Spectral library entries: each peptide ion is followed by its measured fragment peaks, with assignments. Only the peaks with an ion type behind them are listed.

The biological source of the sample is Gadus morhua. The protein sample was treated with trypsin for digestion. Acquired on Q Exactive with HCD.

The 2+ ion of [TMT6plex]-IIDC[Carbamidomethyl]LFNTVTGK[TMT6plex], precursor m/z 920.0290
120.081	11	imm. F
230.171	100	cleaved tag
315.260	27	a1
343.255	46	b1
376.276	31	y1
389.149	6	internal-IDC[Carbamidomethyl]
433.298	24	y2
456.339	18	b2
534.346	38	y3
571.366	53	b3
633.414	13	y4
703.403	9	a4
731.396	22	b4
734.463	10	y5
816.487	8	a5
844.481	19	b5
848.505	17	y6
911.518	10	precursor-NH3++
991.550	14	b6
995.574	14	y7
1105.594	11	b7
1108.657	4	y8
1206.640	7	b8
1268.689	12	y9
1383.716	10	y10
1496.800	11	y11
Posterior probability: 99%

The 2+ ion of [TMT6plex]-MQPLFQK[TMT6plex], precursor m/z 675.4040
120.081	19	imm. F
230.170	100	cleaved tag
333.215	12	a1
361.210	29	b1
376.275	28	y1
461.274	9	a2
489.269	35	b2
504.334	14	y2
651.403	14	y3
699.406	9	b4
846.476	6	b5
861.539	36	y5
972.571	5	y6-NH3
974.530	6	b6
989.596	5	y6
Posterior probability: 98%

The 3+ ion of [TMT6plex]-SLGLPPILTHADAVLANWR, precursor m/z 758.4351
110.072	50	imm. H
159.092	6	imm. W
175.119	17	y1
183.149	9	internal-LP-CO
209.103	7	internal-HA
211.144	6	internal-LP
230.170	27	cleaved tag
239.114	6	internal-TH
308.197	8	internal-LPP
421.282	5	internal-LPPI
430.286	8	b2
487.308	32	b3
546.278	5	y4
572.397	16	a4
576.799	4	y10++
600.392	100	b4
659.362	8	y5
697.445	6	b5
722.922	5	b12++
829.468	24	y7
879.588	5	a7
907.582	14	b7
944.495	24	y8
1015.532	35	y9
1020.668	5	b8
1121.714	5	b9
1152.591	13	y10
1253.639	13	y11
Posterior probability: 99%

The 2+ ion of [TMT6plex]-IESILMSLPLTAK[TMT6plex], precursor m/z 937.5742
183.149	7	internal-LP-CO
211.144	11	internal-LP
230.170	100	cleaved tag
315.259	20	a1
343.254	25	b1
376.275	53	y1
447.313	21	y2
472.297	25	b2
531.334	7	a3
548.361	28	y3
559.329	44	b3
644.419	16	y4-NH3
654.403	9	b4-H2O
672.413	45	b4
758.498	88	y5
785.497	55	b5
871.581	15	y6
916.539	23	b6
958.613	20	y7
985.559	17	b7-H2O
1003.569	28	b7
1089.655	19	y8
1098.643	19	b8-H2O
1116.652	11	b8
1202.739	12	y9
Posterior probability: 99%

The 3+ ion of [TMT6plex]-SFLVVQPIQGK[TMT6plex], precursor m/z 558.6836
120.081	10	imm. F
183.149	30	internal-PI-CO
211.144	8	internal-PI
228.134	7	internal-VQ
230.170	33	cleaved tag
272.669	3	y3-NH3++
317.202	7	b1
339.202	5	internal-QPI
376.275	22	y1
386.248	3	y5++
433.297	49	y2
436.275	4	a2
464.270	26	b2
543.344	7	y3-H2O
544.329	19	y3-NH3
549.359	11	a3
561.355	68	y3
577.354	81	b3
648.428	10	a4
674.439	14	y4
676.423	100	b4
747.496	3	a5
771.492	38	y5
775.491	35	b5
875.554	4	a6
882.523	3	y6-NH3
903.550	21	b6
Posterior probability: 99%

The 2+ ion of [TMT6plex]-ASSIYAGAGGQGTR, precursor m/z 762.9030
158.092	13	y1-NH3
175.119	31	y1
230.170	100	cleaved tag
273.212	24	a1
301.207	27	b1
316.161	9	y3-NH3
388.239	18	b2
457.261	8	b3-H2O
475.271	41	b3
560.360	23	a4
588.355	35	b4
686.323	8	y8-NH3
703.348	26	y8
751.418	35	b5
753.898	18	precursor-H2O++
774.385	25	y9
822.454	21	b6
879.477	17	b7
937.449	43	y10
950.512	14	b8
1007.534	8	b9
1050.532	15	y11
1064.556	9	b10
1137.564	16	y12
1224.594	38	y13
Posterior probability: 99%